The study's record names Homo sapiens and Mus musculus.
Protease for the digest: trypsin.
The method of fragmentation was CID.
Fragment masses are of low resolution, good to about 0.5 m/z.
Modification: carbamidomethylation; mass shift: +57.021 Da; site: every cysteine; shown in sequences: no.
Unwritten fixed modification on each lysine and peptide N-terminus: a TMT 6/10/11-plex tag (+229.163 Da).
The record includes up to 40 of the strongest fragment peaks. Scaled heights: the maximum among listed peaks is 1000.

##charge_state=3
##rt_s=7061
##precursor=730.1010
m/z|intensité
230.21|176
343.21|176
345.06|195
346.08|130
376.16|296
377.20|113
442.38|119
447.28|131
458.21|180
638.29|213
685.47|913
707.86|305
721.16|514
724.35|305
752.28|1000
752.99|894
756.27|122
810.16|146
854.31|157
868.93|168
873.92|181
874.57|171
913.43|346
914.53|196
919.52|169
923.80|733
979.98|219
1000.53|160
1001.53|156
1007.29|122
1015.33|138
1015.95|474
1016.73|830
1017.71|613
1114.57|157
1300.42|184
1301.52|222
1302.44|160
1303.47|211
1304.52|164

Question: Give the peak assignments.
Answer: y1 +K at 376.16, y2 +A at 447.28, y7 at 913.43, y12²⁺ at 752.28, y13²⁺ +D at 810.16, y14²⁺ +Q at 873.92, y15²⁺ +V at 923.80, b1 +L at 343.21, b2 +V at 442.38, b4 +QD at 685.47, b5 +A at 756.27, b6 +Y at 919.52, b9²⁺ +LSR at 638.29, p-H2O³⁺ at 724.35, y7 13C at 914.53

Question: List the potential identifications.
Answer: LVQDAYLSRPGQALAK (prob. 0.99)

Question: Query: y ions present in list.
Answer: y1, y2, y7, y12, y13, y14 and y15.

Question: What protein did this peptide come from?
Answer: Plexin-A1 (Plxna1, P70206, Mus musculus), residues 309 to 324.